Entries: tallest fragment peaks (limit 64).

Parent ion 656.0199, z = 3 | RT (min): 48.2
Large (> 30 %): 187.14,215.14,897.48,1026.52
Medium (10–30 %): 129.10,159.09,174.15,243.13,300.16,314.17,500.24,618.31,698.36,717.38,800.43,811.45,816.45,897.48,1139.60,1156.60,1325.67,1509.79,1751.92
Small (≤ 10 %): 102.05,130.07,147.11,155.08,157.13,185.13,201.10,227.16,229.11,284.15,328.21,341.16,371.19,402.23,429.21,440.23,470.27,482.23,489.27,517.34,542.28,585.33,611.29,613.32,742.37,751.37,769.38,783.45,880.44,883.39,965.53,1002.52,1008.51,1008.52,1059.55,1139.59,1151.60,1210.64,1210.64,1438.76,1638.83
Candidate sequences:
* TLLEAIDAIEPPSRPTDK: 99%
Modified residues: none | Monoisotopic mass: 1965.0419 Da | Error: -2.0 ppm | Intensity explained: 51% | Cleavages seen: 11 of 17 | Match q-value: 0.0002 | Neutral mass: 1965.038 Da
Peaks accounted for:
y8 897.48
a2 187.14
b2 215.14
y9 1026.52
y12 1325.67
internal AID 300.16
internal LEA 314.17
internal LE 243.13
y10 1139.60
y14 1509.79
y7 800.43
y16 1751.92
y15 1638.83
internal AIDA 371.19
y9-H2O 1008.51
y11 1210.64
y13 1438.76
y1 147.11
imm E 102.05

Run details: Protein cleavage by trypsin.